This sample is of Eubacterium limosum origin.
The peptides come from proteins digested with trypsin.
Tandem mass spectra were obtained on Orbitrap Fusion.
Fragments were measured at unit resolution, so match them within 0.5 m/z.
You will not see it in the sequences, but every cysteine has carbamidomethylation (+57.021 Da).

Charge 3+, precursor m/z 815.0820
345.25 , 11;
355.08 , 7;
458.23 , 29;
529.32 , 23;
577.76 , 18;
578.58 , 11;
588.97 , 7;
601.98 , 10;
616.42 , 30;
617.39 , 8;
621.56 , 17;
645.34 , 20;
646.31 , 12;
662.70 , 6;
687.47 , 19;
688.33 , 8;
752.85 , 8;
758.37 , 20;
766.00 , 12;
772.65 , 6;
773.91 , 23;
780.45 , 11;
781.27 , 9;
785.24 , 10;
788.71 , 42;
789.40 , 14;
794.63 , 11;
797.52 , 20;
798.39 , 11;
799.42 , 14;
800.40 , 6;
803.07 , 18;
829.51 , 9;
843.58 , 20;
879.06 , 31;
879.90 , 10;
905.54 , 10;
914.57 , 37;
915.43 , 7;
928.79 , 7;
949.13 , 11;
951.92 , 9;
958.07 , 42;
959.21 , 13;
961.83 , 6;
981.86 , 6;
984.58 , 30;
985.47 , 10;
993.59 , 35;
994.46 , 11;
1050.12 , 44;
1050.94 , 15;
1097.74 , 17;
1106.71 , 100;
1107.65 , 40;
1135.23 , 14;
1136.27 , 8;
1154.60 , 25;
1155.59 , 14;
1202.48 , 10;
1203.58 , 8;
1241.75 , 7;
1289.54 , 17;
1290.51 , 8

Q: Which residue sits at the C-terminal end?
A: It is arginine (R).

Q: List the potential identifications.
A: MGHVDSEVYLASPEVAAASAILGR
Match confidence: secure, 99%

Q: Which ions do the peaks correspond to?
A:
y3 345.25
y4 458.23
y5 529.32
y12^2+ 577.76
b11^2+ 601.98
y6 616.42
y6 isotope 617.39
y13^2+ 621.56
b12^2+ 645.34
y7 687.47
y7 isotope 688.33
y8 758.37
y9 829.51
b16^2+ 843.58
b17^2+ 879.06
b18-H2O^2+ 905.54
b18^2+ 914.57
b19-H2O^2+ 949.13
b19^2+ 958.07
b20-H2O^2+ 984.58
b20^2+ 993.59
b21^2+ 1050.12
b22-H2O^2+ 1097.74
b22^2+ 1106.71
b23^2+ 1135.23
y12 1154.60
y12 isotope 1155.59
b11 1202.48
b11 isotope 1203.58
y13 1241.75
b12 1289.54
b12 isotope 1290.51

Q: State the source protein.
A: 3-isopropylmalate dehydratase large subunit (leuC, A0ABT5UQS7), residues 390 to 413; number of other genes with the same peptide: 1.

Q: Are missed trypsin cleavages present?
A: No.

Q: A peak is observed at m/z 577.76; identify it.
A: Assignment for m/z 577.76: y12^2+, i.e. the last 12 residues (PEVAAASAILGR), charge 2+.